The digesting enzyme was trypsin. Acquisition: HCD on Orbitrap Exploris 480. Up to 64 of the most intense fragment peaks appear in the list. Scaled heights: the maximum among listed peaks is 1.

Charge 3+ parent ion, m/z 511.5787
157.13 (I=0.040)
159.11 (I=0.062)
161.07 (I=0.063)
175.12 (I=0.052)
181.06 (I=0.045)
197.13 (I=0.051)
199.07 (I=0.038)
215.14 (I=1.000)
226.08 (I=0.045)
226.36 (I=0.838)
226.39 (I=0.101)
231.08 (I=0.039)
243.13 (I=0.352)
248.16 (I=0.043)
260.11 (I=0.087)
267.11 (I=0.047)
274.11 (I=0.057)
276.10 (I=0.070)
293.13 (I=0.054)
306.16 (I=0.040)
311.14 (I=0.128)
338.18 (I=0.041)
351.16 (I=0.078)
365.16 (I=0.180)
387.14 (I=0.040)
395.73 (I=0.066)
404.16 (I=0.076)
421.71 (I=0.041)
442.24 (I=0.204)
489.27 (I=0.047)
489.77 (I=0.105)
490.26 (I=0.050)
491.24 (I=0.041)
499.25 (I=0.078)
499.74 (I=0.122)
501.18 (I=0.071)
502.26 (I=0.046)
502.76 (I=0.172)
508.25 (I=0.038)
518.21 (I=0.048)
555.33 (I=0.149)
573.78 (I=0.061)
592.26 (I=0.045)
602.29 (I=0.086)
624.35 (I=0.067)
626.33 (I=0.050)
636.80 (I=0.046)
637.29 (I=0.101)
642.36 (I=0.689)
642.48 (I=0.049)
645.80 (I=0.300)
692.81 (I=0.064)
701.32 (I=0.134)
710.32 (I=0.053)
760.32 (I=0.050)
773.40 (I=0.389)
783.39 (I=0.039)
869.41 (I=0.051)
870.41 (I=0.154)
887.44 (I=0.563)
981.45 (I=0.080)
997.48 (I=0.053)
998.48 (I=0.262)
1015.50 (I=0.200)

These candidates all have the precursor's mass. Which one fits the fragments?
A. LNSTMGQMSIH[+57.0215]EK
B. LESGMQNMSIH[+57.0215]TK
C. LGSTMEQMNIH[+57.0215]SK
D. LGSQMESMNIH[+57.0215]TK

Best fit: B
In terms of matched b and y ions, the counts are 1 for A, 14 for B, 1 for C and 5 for D.

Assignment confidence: 90%
Peaks accounted for:
215.14 → a2
243.13 → b2
248.16 → y2
260.11 → internal MQ
274.11 → internal ESG
276.10 → internal SGM
404.16 → internal SGMQ
442.24 → y3
499.25 → y8-H2O++
499.74 → y8-NH3++
508.25 → y8++
555.33 → y4
573.78 → y9++
602.29 → y10++
624.35 → y5-H2O
636.80 → y11-H2O++
637.29 → y11-NH3++
642.36 → y5
645.80 → y11++
701.32 → y12-H2O++
710.32 → y12++
760.32 → b7
773.40 → y6
870.41 → y7-NH3
887.44 → y7
997.48 → y8-H2O
998.48 → y8-NH3
1015.50 → y8